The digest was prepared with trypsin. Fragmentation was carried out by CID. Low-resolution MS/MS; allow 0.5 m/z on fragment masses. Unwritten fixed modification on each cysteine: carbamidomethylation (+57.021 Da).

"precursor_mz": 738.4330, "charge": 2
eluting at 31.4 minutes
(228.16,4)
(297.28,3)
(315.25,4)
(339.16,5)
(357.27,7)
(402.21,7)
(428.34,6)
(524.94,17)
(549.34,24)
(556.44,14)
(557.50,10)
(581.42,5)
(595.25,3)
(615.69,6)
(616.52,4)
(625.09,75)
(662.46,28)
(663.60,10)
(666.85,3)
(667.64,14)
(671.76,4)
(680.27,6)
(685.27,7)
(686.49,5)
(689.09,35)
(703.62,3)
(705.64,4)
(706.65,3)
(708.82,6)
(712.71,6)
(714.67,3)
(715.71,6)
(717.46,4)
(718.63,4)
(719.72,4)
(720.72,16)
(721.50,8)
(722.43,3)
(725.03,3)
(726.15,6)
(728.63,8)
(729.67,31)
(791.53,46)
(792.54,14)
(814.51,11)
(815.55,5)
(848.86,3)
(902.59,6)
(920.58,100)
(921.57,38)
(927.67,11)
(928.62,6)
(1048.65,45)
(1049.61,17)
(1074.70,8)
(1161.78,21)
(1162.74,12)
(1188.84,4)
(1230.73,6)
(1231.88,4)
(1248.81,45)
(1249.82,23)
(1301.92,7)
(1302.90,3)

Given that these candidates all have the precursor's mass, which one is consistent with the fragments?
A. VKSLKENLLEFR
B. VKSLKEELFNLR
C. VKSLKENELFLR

B, i.e. VKSLKEELFNLR. The number of matched b and y ions is 15 for A, 23 for B and 18 for C.

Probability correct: 99%
Annotation: b2 (228.16) | b3-H2O (297.28) | b3 (315.25) | y3 (402.21) | b4 (428.34) | y8²⁺ (524.94) | y4 (549.34) | b5 (556.44) | y9²⁺ (581.42) | y10²⁺ (625.09) | y5 (662.46) | y5+i (663.60) | y11²⁺ (689.09) | p-H2O²⁺ (729.67) | y6 (791.53) | y6+i (792.54) | b7 (814.51) | b7+i (815.55) | y7-H2O (902.59) | y7 (920.58) | y7+i (921.57) | b8 (927.67) | b8+i (928.62) | y8 (1048.65) | y8+i (1049.61) | b9 (1074.70) | y9 (1161.78) | y9+i (1162.74) | b10 (1188.84) | y10-H2O (1230.73) | y10-H2O+i (1231.88) | y10 (1248.81) | y10+i (1249.82) | b11 (1301.92) | b11+i (1302.90)